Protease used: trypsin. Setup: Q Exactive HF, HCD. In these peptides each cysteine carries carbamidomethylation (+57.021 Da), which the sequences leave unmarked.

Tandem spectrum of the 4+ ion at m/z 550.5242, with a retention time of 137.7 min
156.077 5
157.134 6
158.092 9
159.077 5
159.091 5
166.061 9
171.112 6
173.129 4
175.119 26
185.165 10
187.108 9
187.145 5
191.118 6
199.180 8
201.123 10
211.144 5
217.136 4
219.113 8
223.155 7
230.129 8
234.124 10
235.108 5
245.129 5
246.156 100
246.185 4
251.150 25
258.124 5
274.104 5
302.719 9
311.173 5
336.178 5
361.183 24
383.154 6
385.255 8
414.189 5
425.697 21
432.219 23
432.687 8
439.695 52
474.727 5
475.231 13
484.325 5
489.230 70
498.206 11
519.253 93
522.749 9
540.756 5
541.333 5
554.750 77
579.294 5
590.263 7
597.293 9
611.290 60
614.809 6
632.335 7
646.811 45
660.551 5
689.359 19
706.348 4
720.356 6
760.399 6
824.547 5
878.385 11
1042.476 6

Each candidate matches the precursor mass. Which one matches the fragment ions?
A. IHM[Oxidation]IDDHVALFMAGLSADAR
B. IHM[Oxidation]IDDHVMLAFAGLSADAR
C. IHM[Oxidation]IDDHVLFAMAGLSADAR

Candidate B.

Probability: 99%
Fragment assignments: 158.092 = y1-NH3, 159.077 = internal-SA, 171.112 = internal-GL, 173.129 = internal-LS-CO, 175.119 = y1, 191.118 = internal-AF-CO, 201.123 = internal-LS, 219.113 = internal-AF, 223.155 = a2, 246.156 = y2, 251.150 = b2, 274.104 = internal-SAD, 336.178 = y7-H2O++, 361.183 = y3, 432.219 = y4, 439.695 = b7++, 489.230 = b8++, 519.253 = y5, 554.750 = b9++, 611.290 = b10++, 632.335 = y6, 646.811 = b11++, 689.359 = y7, 760.399 = y8, 878.385 = b7